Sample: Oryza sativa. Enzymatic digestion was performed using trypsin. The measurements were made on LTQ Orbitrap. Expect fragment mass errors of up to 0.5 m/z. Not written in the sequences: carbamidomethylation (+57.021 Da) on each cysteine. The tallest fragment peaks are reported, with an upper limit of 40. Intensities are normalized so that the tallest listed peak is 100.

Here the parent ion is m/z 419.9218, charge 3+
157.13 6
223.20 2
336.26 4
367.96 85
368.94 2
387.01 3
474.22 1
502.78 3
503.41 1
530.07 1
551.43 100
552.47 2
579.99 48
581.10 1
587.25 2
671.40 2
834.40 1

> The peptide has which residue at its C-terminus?
K, that is, lysine.

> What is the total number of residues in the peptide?
It contains 12 residues.

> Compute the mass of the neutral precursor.
The expression (m/z − 1.00728) × 3 evaluates to 1256.744 Da.

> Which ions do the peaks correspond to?
b2	157.13
y6++	336.26
y10+++	367.96
y11+++	387.01
y9++	502.78
y10++	551.43
y11++	579.99
b6	587.25
y6	671.40
y7	834.40

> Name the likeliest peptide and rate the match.
VGPGLYPEIGKK, probability 0.99

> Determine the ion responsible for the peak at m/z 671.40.
m/z 671.40, ion y6, the last 6 residues (PEIGKK), charge 1+.

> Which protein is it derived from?
Mitochondrial outer membrane protein porin 1 (VDAC1, Q6K548), residues 2 to 13; it is shared, with other genes numbering 1.